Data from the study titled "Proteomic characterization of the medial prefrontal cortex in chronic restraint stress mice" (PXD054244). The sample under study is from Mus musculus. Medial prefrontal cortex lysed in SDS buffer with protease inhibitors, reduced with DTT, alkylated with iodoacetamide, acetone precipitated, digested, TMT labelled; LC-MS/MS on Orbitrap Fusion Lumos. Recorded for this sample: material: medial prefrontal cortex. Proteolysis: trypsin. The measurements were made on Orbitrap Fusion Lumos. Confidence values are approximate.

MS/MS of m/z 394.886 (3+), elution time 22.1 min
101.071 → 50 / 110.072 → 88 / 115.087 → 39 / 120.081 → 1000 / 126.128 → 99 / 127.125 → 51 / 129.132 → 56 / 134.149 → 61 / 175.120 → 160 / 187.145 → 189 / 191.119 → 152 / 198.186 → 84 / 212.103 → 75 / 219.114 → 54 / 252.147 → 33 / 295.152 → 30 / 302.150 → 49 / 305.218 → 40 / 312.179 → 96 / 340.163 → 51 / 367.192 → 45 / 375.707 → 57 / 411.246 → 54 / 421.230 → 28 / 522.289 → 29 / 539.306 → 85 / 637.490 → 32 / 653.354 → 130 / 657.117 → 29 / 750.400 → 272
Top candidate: FATLPNQVHR
How sure: confident, 99%
Formula: C53H83N17O14 | Bonds covered: 7 of 9 | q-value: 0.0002 | Observed mass: 1181.636 Da
Identified fragments:
101.07 → Q immonium
110.07 → H immonium
120.08 → F immonium
175.12 → y(1)
191.12 → a(2)
212.10 → internal PN
219.11 → b(2)
295.15 → y(2)-17
302.15 → b(3)-18
312.18 → y(2)
340.16 → internal PNQ
367.19 → y(6)-17^2+
375.71 → y(6)^2+
411.25 → y(3)
522.29 → y(4)-17
539.31 → y(4)
653.35 → y(5)
750.40 → y(6)